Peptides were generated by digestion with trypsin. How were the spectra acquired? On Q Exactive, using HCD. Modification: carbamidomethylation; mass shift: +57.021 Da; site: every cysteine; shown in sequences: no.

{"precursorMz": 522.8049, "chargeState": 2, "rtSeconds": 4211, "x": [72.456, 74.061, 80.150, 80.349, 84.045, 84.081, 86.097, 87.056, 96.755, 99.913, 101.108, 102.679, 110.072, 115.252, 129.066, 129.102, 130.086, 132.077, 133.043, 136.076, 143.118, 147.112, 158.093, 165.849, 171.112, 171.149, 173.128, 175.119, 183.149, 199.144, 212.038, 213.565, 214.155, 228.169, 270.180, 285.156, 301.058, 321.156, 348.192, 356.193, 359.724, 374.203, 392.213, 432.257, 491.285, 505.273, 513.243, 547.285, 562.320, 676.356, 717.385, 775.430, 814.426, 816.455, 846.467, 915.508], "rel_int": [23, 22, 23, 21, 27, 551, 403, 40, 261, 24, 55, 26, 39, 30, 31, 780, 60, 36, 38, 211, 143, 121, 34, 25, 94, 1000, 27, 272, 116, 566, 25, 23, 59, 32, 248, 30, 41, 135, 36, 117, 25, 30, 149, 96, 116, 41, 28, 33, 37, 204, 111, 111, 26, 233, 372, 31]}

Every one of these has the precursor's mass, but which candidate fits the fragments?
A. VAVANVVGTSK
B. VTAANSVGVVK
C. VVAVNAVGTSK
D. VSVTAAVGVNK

C, that is, VVAVNAVGTSK.

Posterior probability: 0.99
Ion assignments:
m/z 171.149: a2
m/z 129.102: y1-H2O
m/z 199.144: b2
m/z 84.081: imm. K-NH3
m/z 846.467: y9
m/z 270.180: b3
m/z 676.356: y7
m/z 392.213: y4
m/z 143.118: internal VA-CO
m/z 147.112: y1
m/z 356.193: internal AVNA
m/z 491.285: y5
m/z 775.430: y8
m/z 171.112: internal VA
m/z 130.086: y1-NH3
m/z 101.108: imm. K
m/z 87.056: imm. N
m/z 562.320: y6
m/z 374.203: y4-H2O
m/z 285.156: internal AVN
m/z 74.061: imm. T
Probable second peptide in the scan: KVVGIDSVAR, 2+, precursor 522.32. Ions: y1 175.119, b2 228.169, y4 432.257, y5 547.285, y7 717.385, y8 816.455